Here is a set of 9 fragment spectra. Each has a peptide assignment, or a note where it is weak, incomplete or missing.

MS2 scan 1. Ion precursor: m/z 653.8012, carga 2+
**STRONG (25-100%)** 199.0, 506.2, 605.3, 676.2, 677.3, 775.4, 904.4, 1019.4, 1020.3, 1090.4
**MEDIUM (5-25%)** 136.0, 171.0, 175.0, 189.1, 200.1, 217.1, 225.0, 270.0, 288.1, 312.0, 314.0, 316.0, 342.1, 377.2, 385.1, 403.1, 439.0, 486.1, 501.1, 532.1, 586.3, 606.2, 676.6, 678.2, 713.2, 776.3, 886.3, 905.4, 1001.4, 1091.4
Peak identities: 175.0 (y1), 377.2 (y3), 506.2 (y4), 605.3 (y5), 676.2 (y6), 775.4 (y7), 904.4 (y8), 1019.4 (y9), 1090.4 (y10), 217.1 (b2), 403.1 (b4), 532.1 (b5), 886.3 (y8-H2O), 199.0 (b2-H2O), 270.0 (b3-H2O), 385.1 (b4-H2O), 189.1 (a2), 288.1 (b3 or y2-H2O), 606.2 (y5 isotope), 776.3 (y7 isotope), 905.4 (y8 isotope), 1020.3 (y9 isotope), 1091.4 (y10 isotope)
Best hit: N[Deamidated]TADEVAVEAMR, 95%

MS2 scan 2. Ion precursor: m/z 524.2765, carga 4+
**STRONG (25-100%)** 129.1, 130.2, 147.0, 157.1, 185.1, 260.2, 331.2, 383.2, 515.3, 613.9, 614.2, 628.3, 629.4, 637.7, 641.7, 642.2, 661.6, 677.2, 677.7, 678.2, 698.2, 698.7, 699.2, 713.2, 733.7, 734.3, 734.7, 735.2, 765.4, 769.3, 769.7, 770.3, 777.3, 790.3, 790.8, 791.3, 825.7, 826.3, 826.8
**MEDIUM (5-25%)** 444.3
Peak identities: 147.0 (y1), 260.2 (y2), 331.2 (y3), 444.3 (y4), 515.3 (y5), 628.3 (y6), 765.4 (y7), 613.9 (y16+++), 185.1 (b2), 826.3 (b7), 734.3 (b13++), 790.8 (b14++), 825.7 (b15++), 157.1 (a2), 629.4 (y6 isotope)
Best hit: LAAC[Carbamidomethyl]C[Propionamide]HVTTETAHLAIALK, 65%

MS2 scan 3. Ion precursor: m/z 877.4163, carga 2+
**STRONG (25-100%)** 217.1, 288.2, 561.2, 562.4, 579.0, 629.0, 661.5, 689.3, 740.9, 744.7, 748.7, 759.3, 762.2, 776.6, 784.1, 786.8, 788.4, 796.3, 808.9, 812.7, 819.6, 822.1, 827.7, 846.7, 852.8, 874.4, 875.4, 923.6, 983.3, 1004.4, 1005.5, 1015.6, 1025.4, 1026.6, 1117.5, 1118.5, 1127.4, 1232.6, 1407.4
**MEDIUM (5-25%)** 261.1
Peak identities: 561.2 (y5), 689.3 (y6), 788.4 (y7), 875.4 (y8), 1004.4 (y9), 1117.5 (y10), 1232.6 (y11), 796.3 (y15++), 261.1 (b2), 786.8 (y15-H2O++), 1005.5 (y9 isotope)
Best hit: YPSSSDLESVQGSLQ[Deamidated]R, 90%

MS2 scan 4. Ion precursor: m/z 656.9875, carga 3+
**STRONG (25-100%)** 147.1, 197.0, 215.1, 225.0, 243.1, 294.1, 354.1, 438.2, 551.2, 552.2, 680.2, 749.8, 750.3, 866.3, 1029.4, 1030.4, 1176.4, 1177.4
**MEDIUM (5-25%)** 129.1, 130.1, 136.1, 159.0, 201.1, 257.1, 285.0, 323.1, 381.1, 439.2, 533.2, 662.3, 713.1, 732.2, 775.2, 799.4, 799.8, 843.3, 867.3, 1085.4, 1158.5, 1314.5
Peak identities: 147.1 (y1), 294.1 (y2), 381.1 (y3), 438.2 (y4), 551.2 (y5), 680.2 (y6), 866.3 (y7), 1029.4 (y8), 1176.4 (y9), 749.8 (y12++), 799.8 (y13++), 243.1 (b2), 129.1 (y1-H2O), 662.3 (y6-H2O), 1158.5 (y9-H2O), 225.0 (b2-H2O), 354.1 (b3-H2O), 775.2 (b7-H2O), 1085.4 (b9-H2O), 215.1 (a2), 533.2 (y5-H2O or y13+++), 136.1 (Y immonium), 159.0 (W immonium), 439.2 (y4 isotope), 867.3 (y7 isotope), 1177.4 (y9 isotope)
Best hit: ELEVGQHFYWELGSFK, 99%

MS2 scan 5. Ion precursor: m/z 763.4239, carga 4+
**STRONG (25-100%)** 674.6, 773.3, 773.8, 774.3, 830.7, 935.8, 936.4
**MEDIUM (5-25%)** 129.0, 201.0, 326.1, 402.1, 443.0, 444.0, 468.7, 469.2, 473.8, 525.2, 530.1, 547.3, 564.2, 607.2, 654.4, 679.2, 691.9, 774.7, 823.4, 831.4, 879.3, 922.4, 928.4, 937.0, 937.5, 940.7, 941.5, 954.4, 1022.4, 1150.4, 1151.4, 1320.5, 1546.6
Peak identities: 564.2 (y4), 679.2 (y5), 922.4 (y7), 1150.4 (y9), 1320.5 (y11), 773.8 (y13++), 830.7 (y14++), 935.8 (y16++), 201.0 (b2), 954.4 (b9), 879.3 (y23+++ or y15-NH3++)
Best hit: ISSKPVIQTLLPLDPQGLEVKDDEIFR, 90%

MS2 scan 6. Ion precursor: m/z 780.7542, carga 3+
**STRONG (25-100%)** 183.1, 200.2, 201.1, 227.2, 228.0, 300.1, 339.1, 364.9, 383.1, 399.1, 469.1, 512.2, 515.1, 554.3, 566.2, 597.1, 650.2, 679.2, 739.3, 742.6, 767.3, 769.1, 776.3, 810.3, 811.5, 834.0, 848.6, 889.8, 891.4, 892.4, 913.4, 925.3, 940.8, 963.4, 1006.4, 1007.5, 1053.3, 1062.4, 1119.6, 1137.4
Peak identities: 776.3 (y7), 891.4 (y8), 1006.4 (y9), 1119.6 (y10), 227.2 (b2), 383.1 (b4), 1007.5 (b11), 554.3 (b12++)
Best hit: ILVGPGENAGVVDLDN[Deamidated]GLQLAFK, 85%

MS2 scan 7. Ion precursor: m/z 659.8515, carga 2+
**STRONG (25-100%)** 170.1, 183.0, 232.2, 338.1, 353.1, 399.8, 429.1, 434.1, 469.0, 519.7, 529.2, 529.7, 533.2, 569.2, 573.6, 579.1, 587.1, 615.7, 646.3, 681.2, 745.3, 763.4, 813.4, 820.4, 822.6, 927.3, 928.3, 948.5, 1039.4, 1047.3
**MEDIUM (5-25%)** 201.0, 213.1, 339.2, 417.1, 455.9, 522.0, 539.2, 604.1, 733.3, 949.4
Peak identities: 232.2 (y2), 434.1 (y4), 533.2 (y5), 646.3 (y6), 745.3 (y7), 201.0 (b2), 417.1 (y4-NH3), 183.0 (b2-H2O)
Best hit: ISASSQVLVSN[Deamidated]GR, 98%

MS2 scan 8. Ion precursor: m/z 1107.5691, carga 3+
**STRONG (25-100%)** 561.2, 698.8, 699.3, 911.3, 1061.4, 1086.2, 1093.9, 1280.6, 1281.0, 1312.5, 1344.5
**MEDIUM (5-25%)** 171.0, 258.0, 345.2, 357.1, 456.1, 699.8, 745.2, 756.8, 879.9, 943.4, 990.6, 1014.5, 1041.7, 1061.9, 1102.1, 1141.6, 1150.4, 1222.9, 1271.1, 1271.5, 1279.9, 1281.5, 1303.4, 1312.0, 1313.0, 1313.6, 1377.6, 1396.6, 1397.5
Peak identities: 561.2 (y4), 1396.6 (y12), 698.8 (y12++), 943.4 (y16++), 1312.5 (y23++), 456.1 (b4), 1141.6 (y20-H2O++), 171.0 (a2), 1150.4 (y20++ or y9-H2O), 1397.5 (y12 isotope)
Best hit: VVEQLKPLLDKGDM[Oxidation]IIDGGNSLYEDTERR with an M+1 precursor, 85%

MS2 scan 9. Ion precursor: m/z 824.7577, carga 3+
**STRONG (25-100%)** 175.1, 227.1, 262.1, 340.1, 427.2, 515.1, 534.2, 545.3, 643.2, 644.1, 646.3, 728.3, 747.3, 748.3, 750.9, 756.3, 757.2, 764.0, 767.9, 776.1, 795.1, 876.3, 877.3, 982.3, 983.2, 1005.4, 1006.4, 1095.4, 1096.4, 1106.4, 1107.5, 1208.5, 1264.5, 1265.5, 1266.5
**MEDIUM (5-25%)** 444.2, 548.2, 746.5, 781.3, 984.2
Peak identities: 175.1 (y1), 444.2 (y4), 545.3 (y5), 646.3 (y6), 747.3 (y7), 876.3 (y8), 1005.4 (y9), 1106.4 (y10), 1264.5 (y12), 515.1 (b4), 643.2 (b5), 756.3 (b6), 982.3 (b8), 1095.4 (b9), 548.2 (b9++), 1208.5 (b10), 1265.5 (b11), 427.2 (y4-NH3 or b7++), 748.3 (y7 isotope), 757.2 (b6 isotope), 877.3 (y8 isotope), 983.2 (b8 isotope), 1096.4 (b9 isotope), 1107.5 (y10 isotope), 1266.5 (b11 isotope)
Best hit: N[Deamidated]RQDQLPELIGTTEETTTGIVR, 55%; else NRQ[Deamidated]DQLPELIGTTEETTTGIVR, 30%; else NRQDQ[Deamidated]LPELIGTTEETTTGIVR, 5%

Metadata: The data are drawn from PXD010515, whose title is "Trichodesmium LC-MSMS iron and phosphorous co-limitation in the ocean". Source species: Trichodesmium erythraeum IMS101. Conditions of this sample: strain: IMS101. Protease for the digest: trypsin. Instrument | Orbitrap Fusion. The fragment scans are low resolution (about ±0.5 m/z).